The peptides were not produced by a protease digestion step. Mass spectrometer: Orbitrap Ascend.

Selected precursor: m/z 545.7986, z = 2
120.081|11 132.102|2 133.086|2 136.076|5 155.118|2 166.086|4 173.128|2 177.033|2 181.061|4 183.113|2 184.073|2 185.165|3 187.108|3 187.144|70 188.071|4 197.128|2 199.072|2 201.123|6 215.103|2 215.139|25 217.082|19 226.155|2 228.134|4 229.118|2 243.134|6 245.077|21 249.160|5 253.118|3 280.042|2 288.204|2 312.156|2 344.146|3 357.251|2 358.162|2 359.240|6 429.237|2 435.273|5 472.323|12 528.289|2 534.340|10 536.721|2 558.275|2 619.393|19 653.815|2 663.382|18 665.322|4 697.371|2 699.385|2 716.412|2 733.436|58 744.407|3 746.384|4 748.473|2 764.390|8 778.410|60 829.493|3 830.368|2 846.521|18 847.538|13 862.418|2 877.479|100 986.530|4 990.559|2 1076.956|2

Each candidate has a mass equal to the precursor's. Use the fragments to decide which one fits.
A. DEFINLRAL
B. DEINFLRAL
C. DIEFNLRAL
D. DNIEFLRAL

Best fit: B
Matches among the b and y ions: 5 for A, 8 for B, 6 for C and 4 for D.

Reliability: 0.99
Peak assignments:
m/z 733.436: y6
m/z 245.077: b2
m/z 217.082: a2
m/z 619.393: y5
m/z 846.521: y7
m/z 472.323: y4
m/z 120.081: imm. F
m/z 359.240: y3
m/z 829.493: y7-NH3
m/z 716.412: y6-NH3
m/z 132.102: y1
m/z 358.162: b3
Likely also present: TLVDEVFRI/2 at m/z 546.31, with b2 215.139, y2 288.204, b4 429.237, y3 435.273, y4 534.340, b5 558.275, y5 663.382, y6 778.410, y7 877.479, y8 990.559